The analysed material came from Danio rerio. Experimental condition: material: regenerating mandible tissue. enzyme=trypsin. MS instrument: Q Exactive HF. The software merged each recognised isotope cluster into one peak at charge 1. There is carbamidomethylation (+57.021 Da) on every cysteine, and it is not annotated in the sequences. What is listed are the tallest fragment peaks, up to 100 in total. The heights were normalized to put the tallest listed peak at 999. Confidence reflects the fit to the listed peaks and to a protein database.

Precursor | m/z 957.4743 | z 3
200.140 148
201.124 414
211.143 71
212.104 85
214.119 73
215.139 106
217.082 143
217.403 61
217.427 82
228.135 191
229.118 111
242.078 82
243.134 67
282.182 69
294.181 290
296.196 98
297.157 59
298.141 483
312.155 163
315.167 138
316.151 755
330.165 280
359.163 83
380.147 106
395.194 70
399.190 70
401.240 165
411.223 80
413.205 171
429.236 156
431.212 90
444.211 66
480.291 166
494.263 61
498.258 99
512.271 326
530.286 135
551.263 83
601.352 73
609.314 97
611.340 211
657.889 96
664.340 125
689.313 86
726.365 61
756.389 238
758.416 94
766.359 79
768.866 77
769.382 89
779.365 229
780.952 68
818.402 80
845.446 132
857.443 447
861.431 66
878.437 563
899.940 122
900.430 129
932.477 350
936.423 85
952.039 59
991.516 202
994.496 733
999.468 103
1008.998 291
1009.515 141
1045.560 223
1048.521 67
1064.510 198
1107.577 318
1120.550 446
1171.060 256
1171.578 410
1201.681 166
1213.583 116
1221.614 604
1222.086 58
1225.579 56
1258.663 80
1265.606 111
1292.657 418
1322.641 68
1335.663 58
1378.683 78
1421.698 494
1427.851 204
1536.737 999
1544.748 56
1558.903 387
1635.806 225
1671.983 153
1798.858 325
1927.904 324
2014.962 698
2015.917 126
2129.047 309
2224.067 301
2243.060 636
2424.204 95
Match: VTDLTVNLSEYVDEANLHTFESVFK
ID confidence: 99%
Formula: C129H196N30O44 | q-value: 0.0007 | Taxon: Danio rerio
Identified fragments: {"200.140": "int NL-28", "201.124": "b2", "214.119": "int VN", "215.139": "int LT", "217.082": "int TD", "228.135": "int NL", "229.118": "int DL", "294.181": "y2", "297.157": "int TVN-18", "298.141": "b3-18", "312.155": "int TDL-18", "315.167": "int TVN", "316.151": "b3", "330.165": "int TDL", "380.147": "int SEY", "401.240": "a4", "411.223": "b4-18", "429.236": "b4", "431.212": "int TDLT", "444.211": "int NLSE", "512.271": "b5-18", "530.286": "b5", "609.314": "y5", "611.340": "b6-18", "726.365": "b7-17", "756.389": "y6", "768.866": "y13^2+", "818.402": "y14^2+", "857.443": "y7", "899.940": "y15^2+", "994.496": "y8", "999.468": "y17-17^2+", "1064.510": "y18^2+", "1107.577": "y9", "1171.060": "y20^2+", "1221.614": "y10", "1292.657": "y11", "1335.663": "y23^2+", "1421.698": "y12", "1536.737": "y13", "1635.806": "y14", "1798.858": "y15", "1927.904": "y16", "2014.962": "y17", "2224.067": "y19-18", "2424.204": "y21-18"}